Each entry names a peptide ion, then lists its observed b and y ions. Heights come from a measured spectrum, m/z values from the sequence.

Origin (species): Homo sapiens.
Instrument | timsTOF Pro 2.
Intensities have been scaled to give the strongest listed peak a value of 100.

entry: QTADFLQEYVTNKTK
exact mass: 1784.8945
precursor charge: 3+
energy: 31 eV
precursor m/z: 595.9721
m/z & rel. int. % & annotation \\
230.114 & 61 & b2 \\
376.255 & 40 & y3 \\
490.298 & 83 & y4 \\
555.793 & 69 & y9²⁺ \\
563.246 & 56 & b5 \\
591.346 & 65 & y5 \\
612.335 & 75 & y10²⁺ \\
676.330 & 70 & b6 \\
685.869 & 100 & y11²⁺ \\
690.414 & 44 & y6 \\
743.383 & 56 & y12²⁺ \\
778.901 & 61 & y13²⁺ \\
829.425 & 59 & y14²⁺ \\
853.478 & 80 & y7 \\
982.520 & 69 & y8 \\
1223.663 & 6 & y10 \\
$$$$

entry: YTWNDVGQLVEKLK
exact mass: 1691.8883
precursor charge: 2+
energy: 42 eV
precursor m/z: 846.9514
m/z & rel. int. % & annotation \\
260.197 & 75 & y2 \\
265.118 & 77 & b2 \\
388.292 & 66 & y3 \\
517.334 & 83 & y4 \\
565.241 & 39 & b4 \\
616.403 & 70 & y5 \\
680.267 & 100 & b5 \\
729.487 & 59 & y6 \\
779.336 & 52 & b6 \\
914.567 & 58 & y8 \\
964.416 & 41 & b8 \\
1013.635 & 85 & y9 \\
1128.662 & 61 & y10 \\
1242.705 & 59 & y11 \\
1305.611 & 30 & b11 \\
1428.785 & 69 & y12 \\
$$$$

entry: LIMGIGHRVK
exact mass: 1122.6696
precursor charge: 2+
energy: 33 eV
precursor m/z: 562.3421
m/z & rel. int. % & annotation \\
358.216 & 26 & b3 \\
402.282 & 18 & y3 \\
415.237 & 21 & b4 \\
539.341 & 59 & y4 \\
596.363 & 59 & y5 \\
709.447 & 33 & y6 \\
722.402 & 32 & b7 \\
766.468 & 50 & y7 \\
878.503 & 13 & b8 \\
897.509 & 100 & y8 \\
1010.593 & 22 & y9 \\
$$$$

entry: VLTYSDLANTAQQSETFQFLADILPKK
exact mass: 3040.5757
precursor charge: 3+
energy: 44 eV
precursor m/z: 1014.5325
m/z & rel. int. % & annotation \\
314.207 & 28 & b3 \\
372.261 & 45 & y3 \\
564.303 & 37 & b5 \\
598.429 & 43 & y5 \\
679.330 & 16 & b6 \\
710.914 & 76 & y12²⁺ \\
713.456 & 34 & y6 \\
784.493 & 29 & y7 \\
792.414 & 25 & b7 \\
863.451 & 49 & b8 \\
897.577 & 26 & y8 \\
947.009 & 14 & y16²⁺ \\
977.494 & 20 & b9 \\
982.528 & 38 & y17²⁺ \\
1033.052 & 30 & y18²⁺ \\
1044.645 & 32 & y9 \\
1078.542 & 40 & b10 \\
1090.073 & 77 & y19²⁺ \\
1125.592 & 44 & y20²⁺ \\
1149.579 & 48 & b11 \\
1182.134 & 47 & y21²⁺ \\
1239.647 & 11 & y22²⁺ \\
1283.163 & 100 & y23²⁺ \\
1364.695 & 38 & y24²⁺ \\
1415.219 & 20 & y25²⁺ \\
$$$$

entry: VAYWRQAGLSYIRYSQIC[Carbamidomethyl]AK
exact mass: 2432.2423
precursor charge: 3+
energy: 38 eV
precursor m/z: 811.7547
m/z & rel. int. % & annotation \\
378.181 & 60 & y3 \\
466.741 & 65 & b8²⁺ \\
491.265 & 67 & y4 \\
619.323 & 14 & y5 \\
782.923 & 44 & b13²⁺ \\
804.415 & 62 & b6 \\
869.419 & 51 & y7 \\
879.454 & 66 & y15²⁺ \\
932.474 & 60 & b8 \\
957.504 & 78 & y16²⁺ \\
972.000 & 45 & b16²⁺ \\
1025.520 & 45 & y8 \\
1028.542 & 100 & b17²⁺ \\
1108.557 & 74 & b18²⁺ \\
1144.076 & 36 & b19²⁺ \\
1167.594 & 6 & y19²⁺ \\
1295.653 & 63 & b11 \\
$$$$